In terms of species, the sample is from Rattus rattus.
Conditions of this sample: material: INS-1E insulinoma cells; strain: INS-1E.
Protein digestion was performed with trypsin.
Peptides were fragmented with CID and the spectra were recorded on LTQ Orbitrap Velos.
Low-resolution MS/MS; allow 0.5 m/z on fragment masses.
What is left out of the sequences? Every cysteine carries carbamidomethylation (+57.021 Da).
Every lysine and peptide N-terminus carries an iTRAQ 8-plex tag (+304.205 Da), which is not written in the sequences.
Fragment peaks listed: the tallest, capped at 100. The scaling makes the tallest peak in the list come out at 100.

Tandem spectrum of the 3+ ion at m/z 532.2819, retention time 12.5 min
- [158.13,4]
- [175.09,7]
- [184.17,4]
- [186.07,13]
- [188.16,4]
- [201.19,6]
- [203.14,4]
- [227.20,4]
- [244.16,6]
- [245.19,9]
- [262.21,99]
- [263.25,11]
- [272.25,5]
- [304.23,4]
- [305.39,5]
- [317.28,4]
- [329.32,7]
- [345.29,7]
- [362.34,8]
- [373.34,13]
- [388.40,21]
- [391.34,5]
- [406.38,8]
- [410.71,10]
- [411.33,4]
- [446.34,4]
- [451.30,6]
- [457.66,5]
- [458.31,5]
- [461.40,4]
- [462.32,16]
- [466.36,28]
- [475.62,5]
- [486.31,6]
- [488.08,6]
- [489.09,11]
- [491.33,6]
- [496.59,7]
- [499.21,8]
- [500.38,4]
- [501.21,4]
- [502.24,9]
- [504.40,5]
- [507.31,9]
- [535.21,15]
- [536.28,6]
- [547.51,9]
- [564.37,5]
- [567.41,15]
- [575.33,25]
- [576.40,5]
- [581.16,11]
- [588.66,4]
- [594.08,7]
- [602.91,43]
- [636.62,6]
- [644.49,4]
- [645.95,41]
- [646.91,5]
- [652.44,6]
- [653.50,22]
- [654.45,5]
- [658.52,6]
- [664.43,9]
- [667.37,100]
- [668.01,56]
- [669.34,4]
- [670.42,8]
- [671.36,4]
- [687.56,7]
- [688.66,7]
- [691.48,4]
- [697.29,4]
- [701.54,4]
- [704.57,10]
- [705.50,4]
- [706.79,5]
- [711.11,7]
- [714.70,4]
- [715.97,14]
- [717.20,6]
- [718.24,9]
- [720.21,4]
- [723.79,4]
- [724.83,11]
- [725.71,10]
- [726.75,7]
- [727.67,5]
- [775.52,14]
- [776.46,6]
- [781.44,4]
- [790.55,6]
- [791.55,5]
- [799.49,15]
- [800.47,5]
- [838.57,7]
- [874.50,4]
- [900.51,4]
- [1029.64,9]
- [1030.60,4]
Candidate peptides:
1. TEERAELAESR - high, 99%
PTMs: only the fixed ones
Chemical formula: C58[13C]7H111N20[15N]O25
Calculated mass: 1593.8265 Da
Intensity explained: 44%
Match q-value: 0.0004
Source protein: Tropomyosin alpha-3 chain (Tpm3, Q63610)
Location: 143-153
Observed mass: 1593.824 Da
Stretches of unproven order: S10-R11
Peak assignments:
  158.13 y(1)-NH3+
  245.19 y(2)-NH3+
  262.21 y(2)+
  373.34 y(3)-H2O+
  388.40 y(7)++
  391.34 y(3)+
  406.38 b(1)+
  410.71 b(4)++
  446.34 b(5)++
  462.32 y(4)+
  466.36 y(8)++
  507.31 a(2)+
  567.41 b(7)++
  575.33 y(5)+
  576.40 y(5)+ isotope
  602.91 b(8)++
  664.43 b(3)+
  667.37 b(9)++
  704.57 y(6)+
  705.50 y(6)+ isotope
  775.52 y(7)+
  776.46 y(7)+ isotope